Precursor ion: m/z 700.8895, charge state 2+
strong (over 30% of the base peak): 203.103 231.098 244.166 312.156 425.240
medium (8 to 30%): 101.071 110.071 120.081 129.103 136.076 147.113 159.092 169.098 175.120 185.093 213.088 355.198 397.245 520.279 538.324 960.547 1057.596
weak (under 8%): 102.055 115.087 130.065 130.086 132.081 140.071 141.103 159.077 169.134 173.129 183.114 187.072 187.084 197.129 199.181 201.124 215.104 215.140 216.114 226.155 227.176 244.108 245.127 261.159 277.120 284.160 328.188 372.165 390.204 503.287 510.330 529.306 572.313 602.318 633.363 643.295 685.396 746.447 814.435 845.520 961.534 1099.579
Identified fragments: 147.113 = y1 | 244.166 = y2 | 520.279 = y4 | 633.363 = y5 | 746.447 = y6 | 845.520 = y7 | 960.547 = y8 | 1057.596 = y9 | 529.306 = y9 2+ | 231.098 = b2 | 129.103 = y1-H2O | 130.086 = y1-NH3 | 226.155 = y2-H2O | 355.198 = y3-H2O | 213.088 = b2-H2O | 203.103 = a2 | 199.181 = internal-LI-CO | 215.104 = internal-DV | 227.176 = internal-LI | 261.159 = internal-IF | 277.120 = internal-FE | 312.156 = internal-PDV | 328.188 = internal-DVL | 390.204 = internal-IFE | 425.240 = internal-IPDV | 503.287 = internal-LIFE | 538.324 = internal-PDVLI | 685.396 = internal-PDVLIF | 102.055 = imm E | 120.081 = imm F
Proposed peptide: TEIPDVLIFEPK
Assignment confidence: confident
Close rivals: none found
Mods: none | Theoretical neutral mass: 1399.7599 Da | Error: +3.3 ppm | Cleavages seen: 9 of 11 | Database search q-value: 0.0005 | Observed mass: 1399.764 Da

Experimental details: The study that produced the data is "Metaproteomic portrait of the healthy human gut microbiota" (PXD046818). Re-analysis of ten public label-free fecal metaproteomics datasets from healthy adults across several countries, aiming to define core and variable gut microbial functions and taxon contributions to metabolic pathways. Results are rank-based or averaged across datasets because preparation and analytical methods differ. The digesting enzyme was trypsin. Acquisition: HCD on orbitrap.